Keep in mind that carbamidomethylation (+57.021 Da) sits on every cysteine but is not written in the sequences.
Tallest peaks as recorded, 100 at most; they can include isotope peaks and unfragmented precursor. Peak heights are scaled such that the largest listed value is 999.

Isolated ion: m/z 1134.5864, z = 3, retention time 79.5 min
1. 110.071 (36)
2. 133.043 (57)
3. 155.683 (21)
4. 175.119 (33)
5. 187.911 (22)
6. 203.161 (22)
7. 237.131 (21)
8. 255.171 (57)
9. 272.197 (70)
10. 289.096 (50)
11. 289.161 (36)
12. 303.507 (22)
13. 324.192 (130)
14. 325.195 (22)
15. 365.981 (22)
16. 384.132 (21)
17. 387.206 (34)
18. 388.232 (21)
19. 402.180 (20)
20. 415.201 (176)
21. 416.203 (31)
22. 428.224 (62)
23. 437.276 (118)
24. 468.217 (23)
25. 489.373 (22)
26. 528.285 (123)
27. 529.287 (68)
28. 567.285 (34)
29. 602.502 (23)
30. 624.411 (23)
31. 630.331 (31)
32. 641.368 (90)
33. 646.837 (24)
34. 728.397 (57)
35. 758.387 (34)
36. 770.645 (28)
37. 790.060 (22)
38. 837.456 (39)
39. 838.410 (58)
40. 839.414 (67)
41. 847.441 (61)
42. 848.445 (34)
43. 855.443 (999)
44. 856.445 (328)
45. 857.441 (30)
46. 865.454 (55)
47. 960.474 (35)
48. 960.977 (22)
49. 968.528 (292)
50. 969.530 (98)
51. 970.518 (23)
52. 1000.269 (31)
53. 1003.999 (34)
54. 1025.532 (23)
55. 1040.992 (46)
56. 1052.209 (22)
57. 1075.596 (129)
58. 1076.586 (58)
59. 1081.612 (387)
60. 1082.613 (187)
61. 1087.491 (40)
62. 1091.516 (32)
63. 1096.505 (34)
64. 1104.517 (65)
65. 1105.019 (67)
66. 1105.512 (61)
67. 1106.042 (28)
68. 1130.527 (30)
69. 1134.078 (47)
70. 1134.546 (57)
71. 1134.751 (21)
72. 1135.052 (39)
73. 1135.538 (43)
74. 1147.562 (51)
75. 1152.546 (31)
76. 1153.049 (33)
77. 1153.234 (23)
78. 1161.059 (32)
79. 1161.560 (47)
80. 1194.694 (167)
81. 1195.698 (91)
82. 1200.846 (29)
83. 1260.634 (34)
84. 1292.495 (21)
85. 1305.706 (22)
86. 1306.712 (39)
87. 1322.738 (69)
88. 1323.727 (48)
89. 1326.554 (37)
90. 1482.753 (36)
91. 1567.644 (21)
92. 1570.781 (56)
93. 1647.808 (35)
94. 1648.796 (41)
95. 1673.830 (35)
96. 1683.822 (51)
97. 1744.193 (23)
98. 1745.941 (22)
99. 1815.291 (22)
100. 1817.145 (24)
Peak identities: 175.119 y1, 289.161 y2, 388.232 y3, 630.331 y5, 758.387 y6, 855.443 y7, 428.224 y7^2, 968.528 y8, 1081.612 y9, 1194.694 y10, 1322.738 y11, 255.171 b2, 415.201 b3, 528.285 b4, 641.368 b5, 728.397 b6, 865.454 b7, 1075.596 b9, 960.474 b17^2, 1104.517 b19^2, 1161.059 b20^2, 838.410 y7-17, 1091.516 y19-17^2, 1260.634 y22-17^2, 847.441 b7-18, 1152.546 b20-17^2, 387.206 a3, 289.096 internal-CQ, 402.180 internal-CQI, 468.217 internal-PQNQ, 567.285 internal-PQNQV, 110.071 imm H, 133.043 imm C(cam), 416.203 b3 M+1, 529.287 b4 M+1, 848.445 b7-18 M+1, 856.445 y7 M+1, 857.441 y7 M+2, 960.977 b17^2 M+1, 969.530 y8 M+1, 1082.613 y9 M+1, 1105.019 b19^2 M+1, 1105.512 b19^2 M+2, 1153.049 b20-17^2 M+1, 1161.560 b20^2 M+1, 1195.698 y10 M+1
Best match: [Acetyl]-VICILSHPIKNTNDANSCQIIIPQNQVNR
P(correct): 99%
Also possible: none in contention
Mods: acetylation on the N-terminus; Calculated mass: 3400.7344 Da; Error: +0.9 ppm; Explained intensity: 70%; Cleavages seen: 18 of 28; Organism: Homo sapiens; Measured neutral mass: 3400.737 Da

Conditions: The material is from Homo sapiens. The sample: clinical group: histologically normal; time: adult; material: spinal cord; extract: basic reversed-phase peptide fractionation; method: basic reversed-phase fractionation, LTQ Orbitrap Elite; fraction: 10. Protein digestion was performed with trypsin. Ion dissociation was performed by HCD.